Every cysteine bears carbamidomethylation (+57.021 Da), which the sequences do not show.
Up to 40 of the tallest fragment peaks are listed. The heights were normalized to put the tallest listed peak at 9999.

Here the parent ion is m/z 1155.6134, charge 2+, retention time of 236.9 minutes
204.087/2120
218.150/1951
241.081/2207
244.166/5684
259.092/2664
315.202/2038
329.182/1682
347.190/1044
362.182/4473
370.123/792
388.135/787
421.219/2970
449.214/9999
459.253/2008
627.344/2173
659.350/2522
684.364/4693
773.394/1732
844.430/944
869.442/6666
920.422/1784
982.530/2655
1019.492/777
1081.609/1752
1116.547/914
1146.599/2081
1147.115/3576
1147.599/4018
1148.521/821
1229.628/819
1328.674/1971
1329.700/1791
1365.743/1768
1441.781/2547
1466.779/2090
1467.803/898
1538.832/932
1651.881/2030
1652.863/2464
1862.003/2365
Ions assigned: b4 449.214 | y10 869.442 | y2 244.166 | y8 684.364 | b3 362.182 | a4 421.219 | y11 982.530 | b14 1441.781 | b6 659.350 | y20 1862.003 | y7 627.344 | y16 1466.779 | parent-H2O(2+) 1146.599 | y3 315.202 | y18 1651.881 | y5 459.253 | y15 1365.743 | y12 1081.609 | b7 773.394 | b8 844.430 | b11 1116.547 | b12 1229.628
Matches:
- (-17.03)-QLHSPINATGNIVIGQGPAGSAPK | 0.99
Mods: cyclisation to pyroglutamate on the N-terminus
Elemental formula: C101H164N30O32
Calculated monoisotopic mass: 2309.2128 Da
Bond coverage: 15 of 23
Protein: D-3-phosphoglycerate dehydrogenase (TRIADDRAFT_37449, B3RTC6)
Location: 447-470
Neutral mass: 2309.212 Da
Order taken from the database: Q1-H3, P5-I6, G10-N11, G15-Q16, P18-A19, G20-S21, P23-K24

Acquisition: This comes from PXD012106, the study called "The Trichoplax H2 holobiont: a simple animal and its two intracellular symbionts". Taxonomy: Trichoplax sp. H2. Experimental condition: material: whole animals. enzyme=trypsin. The instrument in this experiment was Q Exactive; ions were fragmented by HCD.